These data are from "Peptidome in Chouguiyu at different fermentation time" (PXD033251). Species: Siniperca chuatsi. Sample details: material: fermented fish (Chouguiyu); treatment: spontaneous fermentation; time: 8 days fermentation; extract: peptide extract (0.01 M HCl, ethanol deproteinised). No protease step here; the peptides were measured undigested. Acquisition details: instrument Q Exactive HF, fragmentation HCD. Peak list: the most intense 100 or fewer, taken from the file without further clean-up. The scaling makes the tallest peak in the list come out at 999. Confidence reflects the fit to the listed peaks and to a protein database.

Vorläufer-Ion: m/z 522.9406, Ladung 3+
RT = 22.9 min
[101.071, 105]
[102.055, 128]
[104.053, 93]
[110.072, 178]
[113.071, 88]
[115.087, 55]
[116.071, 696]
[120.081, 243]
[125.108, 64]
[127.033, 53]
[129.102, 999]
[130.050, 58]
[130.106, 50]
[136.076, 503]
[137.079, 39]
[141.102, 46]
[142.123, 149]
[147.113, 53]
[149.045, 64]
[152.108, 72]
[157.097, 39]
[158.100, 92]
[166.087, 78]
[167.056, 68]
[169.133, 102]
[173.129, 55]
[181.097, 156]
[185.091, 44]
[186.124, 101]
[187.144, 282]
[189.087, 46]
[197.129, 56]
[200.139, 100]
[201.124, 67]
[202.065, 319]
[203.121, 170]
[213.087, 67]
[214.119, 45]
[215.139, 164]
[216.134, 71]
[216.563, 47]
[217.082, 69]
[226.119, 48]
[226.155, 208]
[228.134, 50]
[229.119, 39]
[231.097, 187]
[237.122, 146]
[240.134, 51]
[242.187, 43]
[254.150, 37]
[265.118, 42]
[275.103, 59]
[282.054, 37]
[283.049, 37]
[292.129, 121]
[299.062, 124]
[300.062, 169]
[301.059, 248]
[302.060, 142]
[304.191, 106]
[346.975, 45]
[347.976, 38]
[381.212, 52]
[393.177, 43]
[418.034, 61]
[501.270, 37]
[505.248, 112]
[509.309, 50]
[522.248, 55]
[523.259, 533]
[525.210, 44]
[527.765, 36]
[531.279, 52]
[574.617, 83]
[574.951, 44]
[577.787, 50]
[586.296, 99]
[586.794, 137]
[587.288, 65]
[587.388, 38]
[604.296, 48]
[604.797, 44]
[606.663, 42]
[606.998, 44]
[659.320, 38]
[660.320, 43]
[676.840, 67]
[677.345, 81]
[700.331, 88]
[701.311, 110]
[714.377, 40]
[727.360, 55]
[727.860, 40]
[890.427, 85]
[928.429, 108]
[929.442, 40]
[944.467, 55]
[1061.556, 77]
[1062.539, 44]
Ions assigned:
- 587.388: y_5
- 1061.556: y_9
- 531.279: y_9 2+
- 676.840: y_11 2+ +YQ
- 727.360: y_12 2+ +T
- 215.139: b_2 +LT
- 586.794: y_10-NH3 2+
- 197.129: b_2-H2O
- 187.144: a_2
- 101.071: Q immonium
- 102.055: E immonium
- 136.076: Y immonium
- 137.079: Y immonium isotope
- 677.345: y_11 2+ isotope
- 727.860: y_12 2+ isotope
What it could be:
1. LTYQTEEDKKNVV (high, 90%)
Modified residues: none
Formula: C68H111N17O25
Precursor mass error: +4.0 ppm
Intensity explained: 17%
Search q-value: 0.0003